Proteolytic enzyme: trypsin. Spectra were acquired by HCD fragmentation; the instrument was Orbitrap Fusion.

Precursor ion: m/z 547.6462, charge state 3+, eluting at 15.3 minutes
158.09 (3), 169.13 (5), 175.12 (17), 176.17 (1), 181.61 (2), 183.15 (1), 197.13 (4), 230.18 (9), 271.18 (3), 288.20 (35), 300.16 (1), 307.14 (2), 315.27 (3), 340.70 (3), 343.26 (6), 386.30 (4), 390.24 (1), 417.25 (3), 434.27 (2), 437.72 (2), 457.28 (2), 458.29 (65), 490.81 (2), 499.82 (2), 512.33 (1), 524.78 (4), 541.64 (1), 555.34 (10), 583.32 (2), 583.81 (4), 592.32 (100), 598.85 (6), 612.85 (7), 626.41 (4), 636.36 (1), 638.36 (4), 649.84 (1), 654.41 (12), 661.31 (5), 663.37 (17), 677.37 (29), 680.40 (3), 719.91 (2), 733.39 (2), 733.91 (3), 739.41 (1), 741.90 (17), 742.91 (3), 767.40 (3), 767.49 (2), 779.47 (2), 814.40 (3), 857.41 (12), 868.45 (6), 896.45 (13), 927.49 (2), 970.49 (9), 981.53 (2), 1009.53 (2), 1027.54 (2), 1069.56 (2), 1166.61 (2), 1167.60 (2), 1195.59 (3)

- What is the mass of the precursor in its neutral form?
  Neutral mass = 3 × (m/z − 1.00728) = 1639.917 Da.

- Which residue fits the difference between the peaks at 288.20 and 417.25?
  Gap: 129.05 | Match: glutamate (E) | Residue mass: 129.04

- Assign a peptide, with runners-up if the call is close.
  (tmt)-LDPVIGRDEEIR
How sure: 99%
Other contenders: none

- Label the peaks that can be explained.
  y(10)++ = 592.32 | b(2) = 458.29 | y(2) = 288.20 | b(10)++ = 677.37 | y(1) = 175.12 | y(7)-NH3 = 857.41 | b(4) = 654.41 | b(3) = 555.34 | y(8)-NH3 = 970.49 | b(9)++ = 612.85 | b(1) = 343.26 | internal PV-CO = 169.13 | y(5) = 661.31 | y(10)-NH3++ = 583.81 | internal PVIGRD = 638.36 | internal PV = 197.13 | a(4) = 626.41 | y(1)-NH3 = 158.09 | a(1) = 315.27 | y(3) = 417.25 | y(2)-NH3 = 271.18 | b(11)++ = 733.91 | y(9)-NH3 = 1069.56 | b(5) = 767.49 | y(10)-H2O++ = 583.32 | y(7)++ = 437.72 | b(7)++ = 490.81 | y(10)-NH3 = 1166.61 | y(11)++ = 649.84 | precursor-H2O+++ = 541.64

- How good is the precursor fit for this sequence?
  Taking 547.6438 as the calculated m/z, the error equals +4.3 ppm.

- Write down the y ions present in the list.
  y1, y2, y3, y5, y7, y10 and y11.

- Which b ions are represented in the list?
  b1, b2, b3, b4, b5, b7, b9, b10 and b11.

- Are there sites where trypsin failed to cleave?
  The peptide has 1, after R7.